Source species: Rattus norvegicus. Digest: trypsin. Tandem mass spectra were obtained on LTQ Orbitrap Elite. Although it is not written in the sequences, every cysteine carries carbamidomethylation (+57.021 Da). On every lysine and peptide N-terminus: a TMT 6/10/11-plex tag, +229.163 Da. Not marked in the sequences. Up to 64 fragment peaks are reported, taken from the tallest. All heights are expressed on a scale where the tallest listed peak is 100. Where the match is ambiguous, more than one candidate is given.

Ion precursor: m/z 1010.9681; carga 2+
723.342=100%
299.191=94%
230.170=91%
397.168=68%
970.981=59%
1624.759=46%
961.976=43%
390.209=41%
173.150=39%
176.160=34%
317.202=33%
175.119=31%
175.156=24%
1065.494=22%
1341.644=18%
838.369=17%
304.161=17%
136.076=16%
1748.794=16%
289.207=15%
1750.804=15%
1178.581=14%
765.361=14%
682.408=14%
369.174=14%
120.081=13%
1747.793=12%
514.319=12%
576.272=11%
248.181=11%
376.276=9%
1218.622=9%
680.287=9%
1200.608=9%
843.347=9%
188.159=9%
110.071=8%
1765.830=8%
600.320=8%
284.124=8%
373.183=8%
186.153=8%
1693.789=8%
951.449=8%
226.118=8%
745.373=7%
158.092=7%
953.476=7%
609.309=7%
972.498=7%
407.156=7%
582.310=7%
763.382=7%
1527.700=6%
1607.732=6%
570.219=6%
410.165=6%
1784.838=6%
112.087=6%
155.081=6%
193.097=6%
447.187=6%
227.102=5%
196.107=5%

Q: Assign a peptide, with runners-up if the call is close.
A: S[Phospho]PGEYINIDFGEGGTR (99%)

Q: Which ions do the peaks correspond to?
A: 112.09 imm(R-NH3); 120.08 imm(F); 136.08 imm(Y); 155.08 internal PG; 158.09 y1-NH3; 175.12 y1; 230.17 cleaved tag; 284.12 internal PGE; 369.17 a1; 373.18 y4-NH3; 390.21 y4; 397.17 b1; 447.19 internal PGEY; 576.27 y6; 582.31 b4-H3PO4; 680.29 b4; 723.34 y7; 745.37 b5-H3PO4; 838.37 y8; 843.35 b5; 951.45 y9; 961.98 precursor-H3PO4²⁺; 972.50 b7-H3PO4; 1065.49 y10; 1178.58 y11; 1200.61 b9-H3PO4; 1341.64 y12; 1527.70 y14; 1607.73 y15-NH3; 1624.76 y15

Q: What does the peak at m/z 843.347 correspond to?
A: m/z 843.347 is identified as b5, representing the first 5 residues (SPGEY), charge 1+.

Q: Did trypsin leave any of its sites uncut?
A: There are none.